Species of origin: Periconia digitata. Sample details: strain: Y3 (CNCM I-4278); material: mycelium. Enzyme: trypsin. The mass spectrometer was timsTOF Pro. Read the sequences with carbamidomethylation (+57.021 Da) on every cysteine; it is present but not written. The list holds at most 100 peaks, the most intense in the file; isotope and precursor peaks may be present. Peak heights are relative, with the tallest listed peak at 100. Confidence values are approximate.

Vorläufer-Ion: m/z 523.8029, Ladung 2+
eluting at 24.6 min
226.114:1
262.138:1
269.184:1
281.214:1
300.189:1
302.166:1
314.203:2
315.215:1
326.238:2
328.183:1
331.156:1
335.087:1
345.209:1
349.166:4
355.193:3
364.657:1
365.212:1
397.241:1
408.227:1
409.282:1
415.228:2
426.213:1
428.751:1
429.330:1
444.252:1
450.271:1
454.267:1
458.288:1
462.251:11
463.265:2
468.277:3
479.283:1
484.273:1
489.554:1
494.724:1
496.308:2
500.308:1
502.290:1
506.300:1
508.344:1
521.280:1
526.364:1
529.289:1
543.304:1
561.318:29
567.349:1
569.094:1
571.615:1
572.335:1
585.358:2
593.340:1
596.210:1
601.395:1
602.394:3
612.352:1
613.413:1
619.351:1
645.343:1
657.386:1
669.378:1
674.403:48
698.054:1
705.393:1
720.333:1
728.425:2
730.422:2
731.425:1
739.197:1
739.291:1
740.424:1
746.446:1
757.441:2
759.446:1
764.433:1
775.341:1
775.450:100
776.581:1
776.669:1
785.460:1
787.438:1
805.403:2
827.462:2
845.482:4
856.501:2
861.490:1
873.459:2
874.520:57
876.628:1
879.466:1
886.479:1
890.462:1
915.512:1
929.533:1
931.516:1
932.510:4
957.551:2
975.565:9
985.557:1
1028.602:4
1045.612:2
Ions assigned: [(262.138, "y2 +DK"), (349.166, "y3 +S"), (462.251, "y4 +L"), (561.318, "y5 +V"), (674.403, "y6 +L"), (775.450, "y7 +T"), (874.520, "y8 +V"), (975.565, "y9 +T"), (585.358, "b6"), (785.460, "b8 +LS"), (331.156, "y3-H2O"), (543.304, "y5-H2O"), (657.386, "y6-NH3"), (757.441, "y7-H2O"), (856.501, "y8-H2O"), (428.751, "y8-H2O++"), (957.551, "y9-H2O"), (479.283, "y9-H2O++"), (355.193, "b4-H2O"), (468.277, "b5-H2O"), (567.349, "b6-H2O"), (300.189, "internal-VLS"), (302.166, "internal-TVT"), (314.203, "internal-VTL")]
Proposed sequence: ATVTLVLSDK (almost certain)
Explained intensity: 76%; Cleavages seen: 8 of 9; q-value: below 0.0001; Taxon: Periconia digitata; Neutral mass: 1045.591 Da